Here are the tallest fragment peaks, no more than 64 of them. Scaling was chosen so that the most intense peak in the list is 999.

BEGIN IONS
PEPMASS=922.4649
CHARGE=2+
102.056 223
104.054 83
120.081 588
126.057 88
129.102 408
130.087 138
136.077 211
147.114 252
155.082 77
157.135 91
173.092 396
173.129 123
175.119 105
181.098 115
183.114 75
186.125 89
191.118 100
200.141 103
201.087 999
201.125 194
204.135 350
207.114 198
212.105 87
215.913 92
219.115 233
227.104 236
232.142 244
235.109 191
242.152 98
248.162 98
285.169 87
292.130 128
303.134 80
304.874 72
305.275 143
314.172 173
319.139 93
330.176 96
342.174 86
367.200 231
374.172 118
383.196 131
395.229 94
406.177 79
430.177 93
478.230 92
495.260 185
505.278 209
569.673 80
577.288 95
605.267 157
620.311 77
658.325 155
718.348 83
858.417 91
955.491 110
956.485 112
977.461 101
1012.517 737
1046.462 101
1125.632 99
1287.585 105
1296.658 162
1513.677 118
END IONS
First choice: AEISFGNIGPSLYQYGK
Assignment confidence: 99%
Alternative assignments: none found
Formula: C85H126N20O26 | Theoretical neutral mass: 1842.9152 Da | Bonds covered: 10 of 16 | Organism: Cupriavidus necator
Peak assignments: E immonium at 102.056, F immonium at 120.081, y1-18 at 129.102, y1-17 at 130.087, Y immonium at 136.077, y1 at 147.114, GP internal at 155.082, a2 at 173.092, IS-28 internal at 173.129, IS-18 internal at 183.114, y2-18 at 186.125, b2 at 201.087, IS internal at 201.125, y2 at 204.135, SF-28 internal at 207.114, SF internal at 235.109, YQ internal at 292.130, b3 at 314.172, FGN internal at 319.139, y3 at 367.200, b4-18 at 383.196, SFGN internal at 406.177, y4-17 at 478.230, y4 at 495.260, y5 at 658.325, y8 at 955.491, y9 at 1012.517, y12 at 1296.658

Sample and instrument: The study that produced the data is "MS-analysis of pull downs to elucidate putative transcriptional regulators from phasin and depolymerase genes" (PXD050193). The biological material was derived from Cupriavidus necator H16. Enzyme: trypsin. Acquisition instrument: Q Exactive HF. Fragments with a clear isotope pattern were recalculated as singly charged ions.